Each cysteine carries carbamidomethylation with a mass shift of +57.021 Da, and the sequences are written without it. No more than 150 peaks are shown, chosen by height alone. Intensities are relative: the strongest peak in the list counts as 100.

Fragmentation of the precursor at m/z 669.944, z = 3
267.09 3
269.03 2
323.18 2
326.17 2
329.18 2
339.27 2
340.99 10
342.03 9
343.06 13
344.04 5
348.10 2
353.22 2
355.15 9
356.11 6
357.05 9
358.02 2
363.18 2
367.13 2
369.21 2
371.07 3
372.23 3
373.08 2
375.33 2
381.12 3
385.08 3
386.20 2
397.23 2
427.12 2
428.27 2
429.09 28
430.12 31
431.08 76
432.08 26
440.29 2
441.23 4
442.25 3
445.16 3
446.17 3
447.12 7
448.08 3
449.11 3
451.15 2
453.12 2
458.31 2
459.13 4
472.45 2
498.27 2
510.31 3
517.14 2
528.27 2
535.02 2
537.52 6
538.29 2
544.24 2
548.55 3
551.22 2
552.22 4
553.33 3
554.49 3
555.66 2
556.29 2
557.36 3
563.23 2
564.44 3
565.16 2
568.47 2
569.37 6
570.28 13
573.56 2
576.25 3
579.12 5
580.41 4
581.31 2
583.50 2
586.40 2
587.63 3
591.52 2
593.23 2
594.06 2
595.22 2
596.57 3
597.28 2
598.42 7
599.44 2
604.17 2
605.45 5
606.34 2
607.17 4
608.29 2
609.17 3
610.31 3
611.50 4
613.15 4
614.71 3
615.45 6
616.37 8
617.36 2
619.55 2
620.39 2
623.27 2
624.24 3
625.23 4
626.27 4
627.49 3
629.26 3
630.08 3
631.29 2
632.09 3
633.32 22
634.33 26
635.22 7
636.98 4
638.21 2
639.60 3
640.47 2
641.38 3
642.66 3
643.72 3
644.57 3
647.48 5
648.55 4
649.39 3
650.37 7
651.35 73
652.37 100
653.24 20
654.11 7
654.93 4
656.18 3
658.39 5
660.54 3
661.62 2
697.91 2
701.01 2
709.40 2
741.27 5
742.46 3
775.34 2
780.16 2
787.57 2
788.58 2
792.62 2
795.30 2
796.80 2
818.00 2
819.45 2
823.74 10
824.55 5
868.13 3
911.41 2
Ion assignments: nothing assigned
Hits: unassigned

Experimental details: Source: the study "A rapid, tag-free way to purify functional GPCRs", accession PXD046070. The biological material was derived from Chlorocebus aethiops. A tag-free affinity method uses the G-protein alpha C-terminal peptide coupled to a resin to purify active GPCRs such as rhodopsin and the beta2 adrenergic receptor. Purified beta2AR-1D4 fractions were run on a gel, and two gel bands (the receptor band and a 75 kDa band) were excised and identified by mass spectrometry. Sample conditions: material: affinity-purified beta2 adrenergic receptor fractions, gel band; treatment: Galpha C-terminal peptide affinity purification; fraction: upper gel band (75 kDa, fractions 6-8). Protease for the digest: trypsin. Mass spectrometer Orbitrap Fusion, fragmentation CID. The fragment scans are low resolution (about ±0.5 m/z).